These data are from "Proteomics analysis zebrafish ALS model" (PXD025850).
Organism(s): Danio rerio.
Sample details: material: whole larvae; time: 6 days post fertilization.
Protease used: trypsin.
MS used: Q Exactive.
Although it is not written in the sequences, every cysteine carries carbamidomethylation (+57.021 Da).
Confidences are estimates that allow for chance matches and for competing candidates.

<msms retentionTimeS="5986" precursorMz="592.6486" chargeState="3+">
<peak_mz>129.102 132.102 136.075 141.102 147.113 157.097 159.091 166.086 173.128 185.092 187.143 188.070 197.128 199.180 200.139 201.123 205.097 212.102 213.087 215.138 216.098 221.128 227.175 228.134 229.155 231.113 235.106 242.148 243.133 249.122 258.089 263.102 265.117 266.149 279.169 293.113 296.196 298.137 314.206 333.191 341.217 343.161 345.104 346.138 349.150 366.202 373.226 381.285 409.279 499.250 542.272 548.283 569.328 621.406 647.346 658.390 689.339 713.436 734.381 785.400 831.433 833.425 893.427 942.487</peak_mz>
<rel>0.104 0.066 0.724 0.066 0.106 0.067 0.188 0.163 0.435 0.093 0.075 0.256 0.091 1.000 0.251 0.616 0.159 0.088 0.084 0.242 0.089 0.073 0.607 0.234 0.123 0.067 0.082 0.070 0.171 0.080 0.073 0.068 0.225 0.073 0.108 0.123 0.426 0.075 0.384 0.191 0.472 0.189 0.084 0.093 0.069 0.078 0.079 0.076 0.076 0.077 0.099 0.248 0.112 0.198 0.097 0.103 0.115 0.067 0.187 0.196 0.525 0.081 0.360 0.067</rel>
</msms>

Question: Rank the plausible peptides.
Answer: LINIDFTQPSVSQWK
Posterior probability: 99%
Alternatives: none found

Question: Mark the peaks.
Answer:
mz,ion
147.113,y1
333.191,y2
548.283,y4
647.346,y5
734.381,y6
831.433,y7
227.175,b2
341.217,b3
569.328,b5
129.102,y1-H2O
199.180,a2
343.161,internal NID
499.250,internal PSVSQ
159.091,imm(W)

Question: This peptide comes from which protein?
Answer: Prolyl endopeptidase isoform X1 (prep, A0AC58I311), residues 312 to 326.

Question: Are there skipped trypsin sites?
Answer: Missed sites: 0.

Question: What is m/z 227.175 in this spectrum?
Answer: The ion b2 accounts for m/z 227.175: the first 2 residues (LI), charge 1+.